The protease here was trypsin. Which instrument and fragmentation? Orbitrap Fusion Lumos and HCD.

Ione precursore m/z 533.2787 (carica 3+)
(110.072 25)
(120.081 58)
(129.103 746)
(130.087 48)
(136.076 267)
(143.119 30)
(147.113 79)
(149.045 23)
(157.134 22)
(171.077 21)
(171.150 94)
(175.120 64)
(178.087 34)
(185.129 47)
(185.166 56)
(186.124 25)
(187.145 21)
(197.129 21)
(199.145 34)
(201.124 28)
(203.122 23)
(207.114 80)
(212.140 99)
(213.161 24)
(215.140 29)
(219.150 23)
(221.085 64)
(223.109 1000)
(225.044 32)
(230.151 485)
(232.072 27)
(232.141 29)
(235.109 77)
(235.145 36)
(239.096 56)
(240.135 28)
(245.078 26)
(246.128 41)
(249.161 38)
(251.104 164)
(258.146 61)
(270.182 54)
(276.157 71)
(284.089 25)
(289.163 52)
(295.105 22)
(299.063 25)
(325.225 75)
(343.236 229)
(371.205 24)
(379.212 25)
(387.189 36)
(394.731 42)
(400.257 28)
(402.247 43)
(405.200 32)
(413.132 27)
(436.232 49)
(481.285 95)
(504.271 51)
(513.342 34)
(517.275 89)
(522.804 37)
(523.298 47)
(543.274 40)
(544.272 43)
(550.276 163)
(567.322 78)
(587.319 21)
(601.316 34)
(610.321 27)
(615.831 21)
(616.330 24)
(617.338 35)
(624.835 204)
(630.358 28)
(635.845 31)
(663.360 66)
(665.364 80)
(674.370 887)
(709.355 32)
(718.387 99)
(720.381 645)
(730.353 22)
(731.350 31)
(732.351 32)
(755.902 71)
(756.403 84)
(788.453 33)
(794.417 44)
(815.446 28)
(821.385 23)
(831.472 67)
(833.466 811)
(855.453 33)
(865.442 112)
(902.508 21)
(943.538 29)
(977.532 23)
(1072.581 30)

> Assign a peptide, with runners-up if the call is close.
SYVDRPFSIKEEK [0.99]

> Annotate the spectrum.
223.109: a2
674.370: y11^2+
129.103: y1-H2O
136.076: immonium Y
624.835: y10^2+
251.104: b2
756.403: y12^2+ isotope
665.364: y11-H2O^2+
147.113: y1
567.322: y9^2+
276.157: y2
755.902: y12^2+
258.146: y2-H2O
120.081: immonium F
504.271: y12^3+
130.087: y1-NH3
387.189: y3-H2O
405.200: y3
371.205: internal VDR
616.330: y10-H2O^2+ isotope
977.532: y8
615.831: y10-H2O^2+
Probably mixed in: TKIGINGFGR, charge 2, m/z 531.81; its peaks: y1 175.120, b2 230.151, y2 232.141, b3 343.236, y3 379.212, b4 400.257, y4 436.232, b5 513.342, y5 550.276, y6 663.360, y7 720.381, b8 831.472, y8 833.466